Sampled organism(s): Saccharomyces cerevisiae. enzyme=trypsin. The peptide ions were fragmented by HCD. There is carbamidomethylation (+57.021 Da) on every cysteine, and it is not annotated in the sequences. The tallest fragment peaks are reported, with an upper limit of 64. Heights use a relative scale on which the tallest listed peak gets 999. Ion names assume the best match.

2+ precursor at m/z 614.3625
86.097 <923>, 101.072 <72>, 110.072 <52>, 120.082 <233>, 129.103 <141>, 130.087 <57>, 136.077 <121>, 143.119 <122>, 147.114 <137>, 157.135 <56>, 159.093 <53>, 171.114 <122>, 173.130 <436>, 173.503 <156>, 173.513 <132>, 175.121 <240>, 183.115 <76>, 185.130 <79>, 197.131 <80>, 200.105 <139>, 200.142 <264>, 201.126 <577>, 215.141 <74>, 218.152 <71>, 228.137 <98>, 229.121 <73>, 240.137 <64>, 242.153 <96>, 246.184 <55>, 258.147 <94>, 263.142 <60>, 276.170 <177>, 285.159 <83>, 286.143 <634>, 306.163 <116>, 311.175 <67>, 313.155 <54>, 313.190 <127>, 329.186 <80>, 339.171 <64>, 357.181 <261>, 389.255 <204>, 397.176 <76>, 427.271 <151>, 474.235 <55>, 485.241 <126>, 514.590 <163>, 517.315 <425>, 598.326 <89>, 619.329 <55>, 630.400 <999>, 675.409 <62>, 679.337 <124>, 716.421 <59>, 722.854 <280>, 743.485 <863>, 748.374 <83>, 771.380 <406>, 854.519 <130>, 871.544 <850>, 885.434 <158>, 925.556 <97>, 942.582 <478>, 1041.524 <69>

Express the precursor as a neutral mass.
Neutral mass = 2 × (m/z − 1.00728) = 1226.710 Da.

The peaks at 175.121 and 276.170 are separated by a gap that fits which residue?
The separation is 101.049, consistent with threonine (T) at residue mass 101.048.

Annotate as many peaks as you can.
* 175.12 = y1 +R
* 276.17 = y2 +T
* 389.26 = y3 +L
* 517.32 = y4 +Q
* 630.40 = y5 +L
* 743.49 = y6 +I
* 871.54 = y7 +Q
* 942.58 = y8 +A
* 286.14 = b3 +GDL
* 357.18 = b4 +A
* 485.24 = b5 +Q
* 598.33 = b6 +I
* 854.52 = y7-NH3
* 427.27 = y7-H2O++
* 925.56 = y8-NH3
* 339.17 = b4-H2O
* 258.15 = a3
* 329.19 = a4
* 157.14 = internal LA-CO
* 185.13 = internal LA
* 197.13 = internal LT-H2O
* 200.11 = internal AQ
* 201.13 = internal DL-CO
* 215.14 = internal LT
* 229.12 = internal DL
* 242.15 = internal QI
* 313.19 = internal LAQ
* 86.10 = imm(L/I)
* 101.07 = imm(Q)

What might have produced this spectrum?
GDLAQILQLTR
Estimated confidence: confident
Next best: none in contention

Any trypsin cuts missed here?
None were missed.